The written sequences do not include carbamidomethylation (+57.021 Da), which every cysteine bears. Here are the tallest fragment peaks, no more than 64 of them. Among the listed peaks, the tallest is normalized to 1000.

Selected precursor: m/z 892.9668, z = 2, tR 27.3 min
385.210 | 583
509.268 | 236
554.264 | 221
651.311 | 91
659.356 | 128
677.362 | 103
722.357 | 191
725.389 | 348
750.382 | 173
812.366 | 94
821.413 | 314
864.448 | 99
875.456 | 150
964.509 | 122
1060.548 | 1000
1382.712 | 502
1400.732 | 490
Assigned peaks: 385.21 [y4], 725.39 [y8], 964.51 [y11], 554.26 [b7], 651.31 [b8], 750.38 [b9], 821.41 [b10], 1060.55 [b13], 1400.73 [b17], 875.46 [y10-H2O], 1382.71 [b17-H2O]
Top hit: GPGGDVAPVAAPAPAATPAPT [0.90]
Chemical formula: C79H125N21O26; Error: +4.8 ppm; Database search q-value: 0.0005; Measured neutral mass: 1783.919 Da; Order not shown by the fragments: G1-A7, A11-A13, P14-T17, P18-T21

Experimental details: The specimen is from Arabidopsis thaliana. In vivo substrate trapping of the chloroplast chaperone CLPC1 in Arabidopsis thaliana. Rosette leaf extracts from plants expressing STREPII-tagged CLPC1 wild type or a Walker B trap mutant were affinity purified and analysed by gel-slice LC-MS/MS to find enriched interactors. Conditions of this sample: material: rosette leaf, StrepTactin affinity eluate. Digestion enzyme: trypsin. Instrument = Q Exactive.